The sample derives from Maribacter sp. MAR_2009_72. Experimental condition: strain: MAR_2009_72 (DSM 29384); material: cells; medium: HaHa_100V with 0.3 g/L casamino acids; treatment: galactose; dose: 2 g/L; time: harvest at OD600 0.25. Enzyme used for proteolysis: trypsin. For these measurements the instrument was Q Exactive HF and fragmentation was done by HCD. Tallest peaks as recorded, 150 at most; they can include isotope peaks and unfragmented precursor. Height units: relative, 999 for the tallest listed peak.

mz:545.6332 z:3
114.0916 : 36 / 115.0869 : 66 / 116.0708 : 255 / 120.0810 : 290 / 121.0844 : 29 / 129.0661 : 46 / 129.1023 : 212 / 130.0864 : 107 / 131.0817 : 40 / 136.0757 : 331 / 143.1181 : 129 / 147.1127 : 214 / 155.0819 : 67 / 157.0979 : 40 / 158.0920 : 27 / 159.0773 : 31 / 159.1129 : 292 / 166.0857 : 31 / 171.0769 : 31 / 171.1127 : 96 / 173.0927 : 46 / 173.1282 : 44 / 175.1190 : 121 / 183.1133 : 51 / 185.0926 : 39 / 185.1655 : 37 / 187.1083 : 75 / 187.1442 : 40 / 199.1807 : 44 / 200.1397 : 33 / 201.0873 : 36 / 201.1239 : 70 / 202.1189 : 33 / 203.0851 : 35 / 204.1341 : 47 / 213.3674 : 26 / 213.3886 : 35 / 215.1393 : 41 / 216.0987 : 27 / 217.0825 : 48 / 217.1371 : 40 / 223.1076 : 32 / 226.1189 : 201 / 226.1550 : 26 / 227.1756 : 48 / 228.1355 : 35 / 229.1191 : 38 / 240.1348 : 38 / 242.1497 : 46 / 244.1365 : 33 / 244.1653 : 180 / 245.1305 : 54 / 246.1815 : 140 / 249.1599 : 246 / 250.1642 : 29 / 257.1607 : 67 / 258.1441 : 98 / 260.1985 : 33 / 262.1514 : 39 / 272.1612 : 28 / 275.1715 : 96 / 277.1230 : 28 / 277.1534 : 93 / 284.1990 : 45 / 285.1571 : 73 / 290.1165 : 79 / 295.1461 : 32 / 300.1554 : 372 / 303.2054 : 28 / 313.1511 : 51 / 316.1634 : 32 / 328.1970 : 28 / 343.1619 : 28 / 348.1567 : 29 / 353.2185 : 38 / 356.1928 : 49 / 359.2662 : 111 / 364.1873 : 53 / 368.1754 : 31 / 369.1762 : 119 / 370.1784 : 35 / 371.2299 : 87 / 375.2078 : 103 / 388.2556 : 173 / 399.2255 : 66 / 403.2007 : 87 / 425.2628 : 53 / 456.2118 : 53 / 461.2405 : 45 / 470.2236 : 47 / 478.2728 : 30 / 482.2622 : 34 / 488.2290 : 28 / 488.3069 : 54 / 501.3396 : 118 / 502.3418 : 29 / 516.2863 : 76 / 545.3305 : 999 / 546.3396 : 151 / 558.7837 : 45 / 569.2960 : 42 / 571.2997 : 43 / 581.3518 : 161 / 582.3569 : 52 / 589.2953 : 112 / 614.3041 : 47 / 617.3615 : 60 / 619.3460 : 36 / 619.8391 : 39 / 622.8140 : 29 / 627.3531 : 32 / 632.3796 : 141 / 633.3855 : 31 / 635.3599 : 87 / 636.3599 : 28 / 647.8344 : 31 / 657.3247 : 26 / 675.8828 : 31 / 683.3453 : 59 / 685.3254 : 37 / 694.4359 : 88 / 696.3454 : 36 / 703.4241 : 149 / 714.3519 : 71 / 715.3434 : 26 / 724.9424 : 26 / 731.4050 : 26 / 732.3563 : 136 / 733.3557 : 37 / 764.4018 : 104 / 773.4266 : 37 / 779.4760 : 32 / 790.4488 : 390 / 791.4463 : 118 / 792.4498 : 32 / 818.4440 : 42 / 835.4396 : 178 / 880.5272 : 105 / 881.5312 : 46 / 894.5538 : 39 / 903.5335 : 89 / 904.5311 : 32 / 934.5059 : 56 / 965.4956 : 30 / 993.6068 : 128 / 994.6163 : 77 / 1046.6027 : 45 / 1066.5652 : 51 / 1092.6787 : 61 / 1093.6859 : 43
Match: LYTPQELSAMILQK
Probability: 99%
Monoisotopic mass: 1633.8749 Da; Error: +1.7 ppm; Share of listed intensity explained: 29%; Cleavages seen: 9 of 13; Protein match: Chaperone protein DnaK (dnaK, A0ABU7IVW7); Protein positions: 107-120; Neutral mass: 1633.878 Da
Fragment annotation: 147.1127 y1 +K, 275.1715 y2 +Q, 388.2556 y3 +L, 501.3396 y4 +I, 632.3796 y5 +M, 703.4241 y6 +A, 790.4488 y7 +S, 903.5335 y8 +L, 277.1534 b2 +LY, 732.3563 b6, 129.1023 y1-H2O, 130.0864 y1-NH3, 257.1607 y2-H2O, 258.1441 y2-NH3, 371.2299 y3-NH3, 773.4266 y7-NH3, 714.3519 b6-H2O, 249.1599 a2, 272.1612 internal LSA, 290.1165 internal SAM, 403.2007 internal LSAM, 456.2118 internal TPQE, 136.0757 immonium Y, 250.1642 a2 13C, 502.3418 y4 13C, 633.3855 y5 13C, 733.3557 b6 13C, 791.4463 y7 13C, 792.4498 y7 13C2, 904.5311 y8 13C
Further peaks fit a co-eluting peptide: TDVTASQVAEFIMPK, 3+, precursor 546.28. Ions: 217.0825 b2, 244.1653 y2, 375.2078 y3, 635.3599 y5, 764.4018 y6, 835.4396 y7, 934.5059 y8